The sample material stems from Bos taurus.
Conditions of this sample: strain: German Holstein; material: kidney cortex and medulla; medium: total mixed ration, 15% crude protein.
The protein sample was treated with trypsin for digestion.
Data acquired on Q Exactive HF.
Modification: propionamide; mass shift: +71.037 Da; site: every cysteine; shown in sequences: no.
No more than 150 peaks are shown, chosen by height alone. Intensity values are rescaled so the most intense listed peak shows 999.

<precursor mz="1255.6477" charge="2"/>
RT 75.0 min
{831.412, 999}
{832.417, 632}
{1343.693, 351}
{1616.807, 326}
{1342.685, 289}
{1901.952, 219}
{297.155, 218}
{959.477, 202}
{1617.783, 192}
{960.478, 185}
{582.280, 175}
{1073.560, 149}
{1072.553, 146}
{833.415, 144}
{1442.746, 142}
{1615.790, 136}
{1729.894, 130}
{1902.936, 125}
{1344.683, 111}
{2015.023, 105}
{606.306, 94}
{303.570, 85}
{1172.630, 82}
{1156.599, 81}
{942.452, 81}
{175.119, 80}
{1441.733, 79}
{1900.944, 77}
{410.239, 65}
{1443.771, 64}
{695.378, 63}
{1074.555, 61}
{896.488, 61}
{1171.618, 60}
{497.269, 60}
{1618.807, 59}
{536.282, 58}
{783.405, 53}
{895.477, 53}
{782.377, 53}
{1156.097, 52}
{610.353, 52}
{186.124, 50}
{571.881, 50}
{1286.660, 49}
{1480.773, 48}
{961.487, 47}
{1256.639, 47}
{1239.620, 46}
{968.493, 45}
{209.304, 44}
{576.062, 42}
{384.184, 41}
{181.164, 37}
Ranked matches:
1) LSPAQLGDICVGNVLQPGAGATMAR (prob. 90%)
Elemental formula: C106H180N32O34S2
Theoretical neutral mass: 2509.2781 Da
Error: +1.1 ppm
Explained intensity: 65%
Cleavages seen: 11 of 24
Organism: Bos taurus
Observed mass: 2509.281 Da
Order not fixed by the main ion series: L1-Q5, G7-I9, G12-N13, P17-A19, G20-A24
Explained peaks: 175.119 (y1) | 606.306 (y6) | 831.412 (y9) | 959.477 (y10) | 1072.553 (y11) | 1171.618 (y12) | 1342.685 (y14) | 1441.733 (y15) | 1615.790 (y16) | 1900.944 (y19) | 497.269 (b5) | 610.353 (b6) | 895.477 (b9) | 942.452 (y10-NH3) | 2015.023 (b21-H2O) | 297.155 (int PAQ) | 384.184 (int SPAQ) | 410.239 (int PAQL) | 832.417 (y9 M+1) | 833.415 (y9 M+2) | 896.488 (b9 M+1) | 960.478 (y10 M+1) | 961.487 (y10 M+2) | 1073.560 (y11 M+1) | 1074.555 (y11 M+2) | 1172.630 (y12 M+1) | 1343.693 (y14 M+1)